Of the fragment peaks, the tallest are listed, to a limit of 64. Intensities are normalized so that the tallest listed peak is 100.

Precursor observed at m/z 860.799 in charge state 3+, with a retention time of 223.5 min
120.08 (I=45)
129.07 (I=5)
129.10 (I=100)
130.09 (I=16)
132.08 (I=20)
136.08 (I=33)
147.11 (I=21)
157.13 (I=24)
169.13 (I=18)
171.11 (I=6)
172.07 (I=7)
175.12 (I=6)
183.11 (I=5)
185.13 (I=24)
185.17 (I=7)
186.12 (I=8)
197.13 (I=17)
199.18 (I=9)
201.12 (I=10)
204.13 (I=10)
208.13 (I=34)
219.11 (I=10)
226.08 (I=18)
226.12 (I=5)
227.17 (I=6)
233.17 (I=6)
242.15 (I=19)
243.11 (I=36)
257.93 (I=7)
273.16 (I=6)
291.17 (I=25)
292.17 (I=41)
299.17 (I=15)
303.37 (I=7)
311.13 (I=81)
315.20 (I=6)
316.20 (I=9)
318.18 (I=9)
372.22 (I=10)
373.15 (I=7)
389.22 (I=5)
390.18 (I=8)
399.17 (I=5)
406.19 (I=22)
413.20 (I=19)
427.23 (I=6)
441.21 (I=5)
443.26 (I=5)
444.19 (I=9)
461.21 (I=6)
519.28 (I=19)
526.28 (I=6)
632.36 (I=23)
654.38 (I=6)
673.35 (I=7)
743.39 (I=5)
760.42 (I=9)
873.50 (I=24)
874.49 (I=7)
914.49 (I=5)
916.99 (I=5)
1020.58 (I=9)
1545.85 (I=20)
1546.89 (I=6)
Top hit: LANQFAVYKPVTDLFLQLLDSGK
ID confidence: confident, 99%
PTMs: none | Theoretical neutral mass: 2579.3999 Da | Intensity explained: 53% | Backbone bonds with an ion: 13 of 22 | Protein match: PROP1-like PPR domain-containing protein (LRPPRC, A0ABI7XU63) | Taxon: Felis catus
Peak assignments: {"147.11": "y1", "204.13": "y2", "291.17": "y3", "406.19": "y4", "519.28": "y5", "632.36": "y6", "760.42": "y7", "873.50": "y8", "1020.58": "y9", "1545.85": "y14", "185.13": "b2", "299.17": "b3", "427.23": "b4", "129.10": "y1-18", "130.09": "y1-17", "186.12": "y2-18", "273.16": "y3-18", "743.39": "y7-17", "157.13": "a2", "318.18": "FAV internal", "389.22": "YKP internal", "390.18": "NQF internal", "413.20": "PVTD internal", "461.21": "ANQF internal", "526.28": "PVTDL internal", "673.35": "PVTDLF internal", "120.08": "immonium F", "136.08": "immonium Y"}

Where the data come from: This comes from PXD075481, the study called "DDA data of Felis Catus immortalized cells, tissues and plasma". The sample was sourced from Felis catus. Recorded for this sample: material: brain tissue; health: healthy. For digestion, trypsin was used. Instrument: Q Exactive HF, HCD.